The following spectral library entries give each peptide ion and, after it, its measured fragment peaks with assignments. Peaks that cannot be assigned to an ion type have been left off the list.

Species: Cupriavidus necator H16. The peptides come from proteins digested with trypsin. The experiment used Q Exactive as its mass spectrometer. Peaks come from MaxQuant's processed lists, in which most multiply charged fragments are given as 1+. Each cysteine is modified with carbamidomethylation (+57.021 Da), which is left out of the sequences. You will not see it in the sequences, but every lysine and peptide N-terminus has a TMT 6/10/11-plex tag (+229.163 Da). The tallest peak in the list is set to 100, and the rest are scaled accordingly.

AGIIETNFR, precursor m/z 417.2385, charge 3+
BEGIN PEAKS
102.056/21 imm. E
112.088/9 imm. R-NH3
120.082/44 imm. F
158.093/17 y1-NH3+
175.120/54 y1+
216.099/6 int TN
230.172/60 tag ion
273.214/8 a1+
301.209/19 b1+
305.162/13 y2-NH3+
322.189/11 y2+
330.235/7 a2+
358.231/86 b2+
419.206/9 y3-NH3+
436.232/10 y3+
443.320/62 a3+
471.316/100 b3+
537.280/36 y4+
584.399/14 b4+
648.311/23 y5-H2O+
666.322/34 y5+
END PEAKS
Confidence: 90%

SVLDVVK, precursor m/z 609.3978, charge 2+
BEGIN PEAKS
230.172/28 tag ion
289.209/3 a1+
317.204/10 b1+
376.278/15 y1+
388.278/4 a2+
416.273/8 b2+
475.347/6 y2+
529.357/4 b3+
574.415/11 y3+
644.384/21 b4+
689.442/5 y4+
743.452/7 b5+
802.526/6 y5+
842.521/6 b6+
901.596/3 y6+
1217.792/100 prec+
END PEAKS
Confidence: 99%